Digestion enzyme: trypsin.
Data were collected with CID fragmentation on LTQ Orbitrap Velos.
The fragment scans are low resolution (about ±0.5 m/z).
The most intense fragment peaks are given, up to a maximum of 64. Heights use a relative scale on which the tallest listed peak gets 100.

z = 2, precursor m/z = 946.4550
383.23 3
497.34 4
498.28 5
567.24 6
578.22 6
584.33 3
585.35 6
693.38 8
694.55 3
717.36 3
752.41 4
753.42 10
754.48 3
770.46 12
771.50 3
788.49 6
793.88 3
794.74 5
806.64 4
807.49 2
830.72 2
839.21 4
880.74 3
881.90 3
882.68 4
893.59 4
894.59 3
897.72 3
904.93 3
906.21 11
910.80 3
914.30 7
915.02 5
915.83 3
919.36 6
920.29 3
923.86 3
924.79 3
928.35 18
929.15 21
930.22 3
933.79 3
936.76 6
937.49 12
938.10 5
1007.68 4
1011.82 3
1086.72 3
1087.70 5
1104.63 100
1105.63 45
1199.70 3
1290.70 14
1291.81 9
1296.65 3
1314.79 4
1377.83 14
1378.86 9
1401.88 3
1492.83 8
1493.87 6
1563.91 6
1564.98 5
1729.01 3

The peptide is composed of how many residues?
The peptide is 18 residues long.

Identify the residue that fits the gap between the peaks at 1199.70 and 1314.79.
The match is aspartate (D): gap 115.09, residue mass 115.03.

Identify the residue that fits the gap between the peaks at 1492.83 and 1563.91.
A difference of 71.08 is observed; it matches alanine (A), residue mass 71.04.

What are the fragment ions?
b4-NH3 383.23 | b5-H2O 497.34 | b5-NH3 498.28 | b6-H2O 584.33 | b6-NH3 585.35 | y7 693.38 | y7 iso1 694.55 | b7-H2O 770.46 | y8 806.64 | y8 iso1 807.49 | y17²⁺ 882.68 | y9 893.59 | y9 iso1 894.59 | precursor-H2O²⁺ 937.49 | y10 1007.68 | y11-NH3 1087.70 | y11 1104.63 | y11 iso1 1105.63 | b11 1199.70 | y12 1290.70 | y12 iso1 1291.81 | b12-H2O 1296.65 | b12 1314.79 | y13 1377.83 | y13 iso1 1378.86 | y14 1492.83 | y14 iso1 1493.87 | y15 1563.91 | y15 iso1 1564.98 | b17-NH3 1729.01

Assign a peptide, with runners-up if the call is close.
- QSIADSWPNSLDSSSAVK (99%)

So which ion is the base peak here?
m/z 1104.63 is labelled y11, which refers to the last 11 residues (PNSLDSSSAVK), charge 1+.

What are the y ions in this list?
y7, y8, y9, y10, y11, y12, y13, y14, y15 and y17.